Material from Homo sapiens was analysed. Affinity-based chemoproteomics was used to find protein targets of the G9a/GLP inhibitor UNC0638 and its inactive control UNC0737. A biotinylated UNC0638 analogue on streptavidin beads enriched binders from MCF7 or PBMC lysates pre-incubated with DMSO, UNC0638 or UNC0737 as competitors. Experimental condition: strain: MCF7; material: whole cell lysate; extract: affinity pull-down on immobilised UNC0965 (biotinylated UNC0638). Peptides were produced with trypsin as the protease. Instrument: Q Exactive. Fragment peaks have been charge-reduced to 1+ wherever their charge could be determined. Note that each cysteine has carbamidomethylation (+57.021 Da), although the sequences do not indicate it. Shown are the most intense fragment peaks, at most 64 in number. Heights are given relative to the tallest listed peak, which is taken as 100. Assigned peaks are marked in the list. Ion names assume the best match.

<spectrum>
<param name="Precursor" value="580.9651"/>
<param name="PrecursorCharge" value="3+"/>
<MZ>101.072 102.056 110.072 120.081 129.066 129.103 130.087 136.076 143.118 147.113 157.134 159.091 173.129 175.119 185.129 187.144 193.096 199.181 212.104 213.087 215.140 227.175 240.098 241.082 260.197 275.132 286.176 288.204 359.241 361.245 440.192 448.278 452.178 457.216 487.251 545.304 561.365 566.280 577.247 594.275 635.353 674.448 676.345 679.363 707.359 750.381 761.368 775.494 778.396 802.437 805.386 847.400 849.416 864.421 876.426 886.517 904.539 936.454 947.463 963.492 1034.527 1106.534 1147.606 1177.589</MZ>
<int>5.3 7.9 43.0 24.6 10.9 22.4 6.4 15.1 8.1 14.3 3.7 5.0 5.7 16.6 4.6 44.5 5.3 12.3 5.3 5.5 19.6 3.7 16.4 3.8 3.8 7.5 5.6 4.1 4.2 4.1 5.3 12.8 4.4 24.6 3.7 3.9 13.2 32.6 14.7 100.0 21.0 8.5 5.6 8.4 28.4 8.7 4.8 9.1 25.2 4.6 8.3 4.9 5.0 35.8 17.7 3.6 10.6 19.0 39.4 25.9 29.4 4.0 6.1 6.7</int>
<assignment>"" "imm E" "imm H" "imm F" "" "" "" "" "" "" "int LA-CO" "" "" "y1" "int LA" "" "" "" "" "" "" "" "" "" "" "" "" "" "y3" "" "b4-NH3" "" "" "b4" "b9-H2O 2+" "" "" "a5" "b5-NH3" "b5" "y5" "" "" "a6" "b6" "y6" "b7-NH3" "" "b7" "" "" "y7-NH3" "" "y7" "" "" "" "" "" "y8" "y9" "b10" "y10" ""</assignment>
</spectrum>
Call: [Carbamyl]-RGEAHLAVNDFELAR
How sure: strong
Molecular formula: C74H117N25O24; Precursor mass error: +1.8 ppm; Bonds covered: 9 of 14; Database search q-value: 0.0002; Protein match: Peptidyl-prolyl cis-trans isomerase FKBP4 (FKBP4, Q02790); Protein positions: 359-373; Order not fixed by the main ion series: R1-A4, F11-E12, L13-A14